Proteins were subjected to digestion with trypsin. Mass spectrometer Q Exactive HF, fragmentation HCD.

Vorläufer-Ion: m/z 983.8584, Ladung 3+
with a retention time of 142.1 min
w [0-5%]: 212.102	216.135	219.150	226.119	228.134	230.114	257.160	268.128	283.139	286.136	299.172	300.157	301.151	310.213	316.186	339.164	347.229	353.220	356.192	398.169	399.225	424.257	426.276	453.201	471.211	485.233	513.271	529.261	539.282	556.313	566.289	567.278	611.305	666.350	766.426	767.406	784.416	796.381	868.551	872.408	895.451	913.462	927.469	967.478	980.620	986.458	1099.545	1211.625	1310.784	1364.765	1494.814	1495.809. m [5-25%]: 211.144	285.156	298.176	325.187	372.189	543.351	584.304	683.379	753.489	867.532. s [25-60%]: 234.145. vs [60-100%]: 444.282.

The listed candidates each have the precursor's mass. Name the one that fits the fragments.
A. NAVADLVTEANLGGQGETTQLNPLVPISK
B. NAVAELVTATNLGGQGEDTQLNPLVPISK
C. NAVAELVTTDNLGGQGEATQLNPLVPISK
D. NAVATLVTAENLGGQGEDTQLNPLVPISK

A: NAVADLVTEANLGGQGETTQLNPLVPISK. Matched b and y ions per candidate: 15 for A, 10 for B, 10 for C and 9 for D.

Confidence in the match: 99%
Fragment matches:
234.145 y2
347.229 y3
444.282 y4
543.351 y5
753.489 y7
867.532 y8
980.620 y9
1310.784 y12
285.156 b3
356.192 b4
584.304 b6
683.379 b7
784.416 b8
913.462 b9
1211.625 b12
216.135 y2-H2O
426.276 y4-H2O
268.128 b3-NH3
339.164 b4-NH3
566.289 b6-H2O
567.278 b6-NH3
666.350 b7-NH3
895.451 b9-H2O
967.478 b10-NH3
257.160 a3
556.313 a6
211.144 PL internal
212.102 NP internal
228.134 NL internal
230.114 TQ internal
298.176 PIS internal
299.172 ANL internal
300.157 ADL internal
310.213 PLV internal
325.187 LNP internal
399.225 VADL internal
424.257 NPLV internal